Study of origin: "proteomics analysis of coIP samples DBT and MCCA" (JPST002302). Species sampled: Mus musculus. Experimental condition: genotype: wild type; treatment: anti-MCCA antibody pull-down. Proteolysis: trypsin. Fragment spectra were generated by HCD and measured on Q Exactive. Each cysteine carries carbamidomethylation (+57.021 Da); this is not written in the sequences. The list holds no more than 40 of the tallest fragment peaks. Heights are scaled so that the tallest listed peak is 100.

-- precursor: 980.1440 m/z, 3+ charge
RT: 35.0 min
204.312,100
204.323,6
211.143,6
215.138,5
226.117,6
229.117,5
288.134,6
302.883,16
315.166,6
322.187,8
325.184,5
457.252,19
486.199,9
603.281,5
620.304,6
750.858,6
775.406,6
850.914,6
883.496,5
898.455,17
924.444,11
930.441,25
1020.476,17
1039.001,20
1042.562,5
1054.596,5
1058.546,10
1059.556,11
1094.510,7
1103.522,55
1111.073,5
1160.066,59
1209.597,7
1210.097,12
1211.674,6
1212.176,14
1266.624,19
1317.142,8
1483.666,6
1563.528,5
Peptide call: ASFTNVIETQFTVSGLTEDQRYEFR [0.99]
Modifications: none | Calculated monoisotopic mass: 2937.4145 Da | Mass error: -1.5 ppm | Share of listed intensity explained: 49% | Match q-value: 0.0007 | Observed mass: 2937.410 Da | Residues whose order the peaks leave open: A1-F3, T9-Q10, T12-V13, S14-D19, Q20-Y22, F24-R25
Assignments:
| m/z | ion |
|---|---|
| 215.138 | internal LT |
| 226.117 | y3^2 |
| 288.134 | b3-H2O |
| 315.166 | internal TNV |
| 322.187 | y2 |
| 603.281 | b6-NH3 |
| 620.304 | b6 |
| 750.858 | y12^2 |
| 850.914 | y14^2 |
| 898.455 | y6 |
| 924.444 | y15^2 |
| 1039.001 | y17^2 |
| 1094.510 | y18-H2O^2 |
| 1103.522 | y18^2 |
| 1160.066 | y19^2 |
| 1209.597 | y20^2 |
| 1210.097 | y20^2+i |
| 1266.624 | y21^2 |
| 1317.142 | y22^2 |
| 1483.666 | y12-NH3 |